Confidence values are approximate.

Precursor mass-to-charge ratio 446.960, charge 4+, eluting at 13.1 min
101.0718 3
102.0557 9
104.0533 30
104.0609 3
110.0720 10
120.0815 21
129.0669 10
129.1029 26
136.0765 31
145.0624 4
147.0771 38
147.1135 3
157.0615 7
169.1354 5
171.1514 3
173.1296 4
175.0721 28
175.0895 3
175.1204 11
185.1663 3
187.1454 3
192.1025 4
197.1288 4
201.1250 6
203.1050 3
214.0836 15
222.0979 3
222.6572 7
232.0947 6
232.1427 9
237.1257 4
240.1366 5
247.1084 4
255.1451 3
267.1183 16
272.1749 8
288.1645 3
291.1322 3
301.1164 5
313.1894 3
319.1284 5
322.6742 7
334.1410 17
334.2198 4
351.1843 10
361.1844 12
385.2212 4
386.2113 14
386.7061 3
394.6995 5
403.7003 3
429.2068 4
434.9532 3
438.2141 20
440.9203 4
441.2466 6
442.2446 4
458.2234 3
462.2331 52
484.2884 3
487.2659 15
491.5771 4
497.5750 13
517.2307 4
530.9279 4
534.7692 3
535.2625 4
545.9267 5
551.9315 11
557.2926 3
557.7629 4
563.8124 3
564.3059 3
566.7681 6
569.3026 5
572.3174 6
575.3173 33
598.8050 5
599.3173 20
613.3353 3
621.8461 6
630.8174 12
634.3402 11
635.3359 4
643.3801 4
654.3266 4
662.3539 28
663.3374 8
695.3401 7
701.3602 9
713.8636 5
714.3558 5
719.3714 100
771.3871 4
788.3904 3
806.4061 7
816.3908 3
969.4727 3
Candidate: MYTEKVM(ox)DHFTNPR (firm, 99%)
Molecular formula: C77H117N21O24S2; Explained intensity: 27%; Backbone bonds with an ion: 12 of 13; Taxon: Acididesulfobacillus acetoxydans; Residues whose order the peaks leave open: M7-D8
Annotation:
175.1204  y1
272.1749  y2
386.2113  y3
487.2659  y4
634.3402  y5
771.3871  y6
517.2307  y8(2+)
566.7681  y9(2+)
630.8174  y10(2+)
695.3401  y11(2+)
497.5750  y12(3+)
551.9315  y13(3+)
255.1451  y2-17
534.7692  y9-64(2+)
557.7629  y9-18(2+)
663.3374  y11-64(2+)
267.1183  a2
102.0557  E immonium
104.0533  M immonium
110.0720  H immonium
120.0815  F immonium
136.0765  Y immonium

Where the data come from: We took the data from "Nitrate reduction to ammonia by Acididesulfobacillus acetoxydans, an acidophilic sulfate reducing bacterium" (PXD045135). Material from Acididesulfobacillus acetoxydans was analysed. Cells sonicated, proteins reduced, alkylated, captured by protein aggregation capture, trypsin digested, C8 cleanup; nanoLC EASY-nLC1000 C18 50 min gradient, Orbitrap Exploris 480 DDA, MaxQuant LFQ. Conditions of this sample: strain: DSM 29876; material: cells; medium: anoxic basal medium with glycerol and yeast extract; time: mid-exponential phase; treatment: sulfate as electron acceptor (20 mM sulfate). Protein digestion was performed with trypsin. MS2 spectra: HCD, acquired on Orbitrap Exploris 480.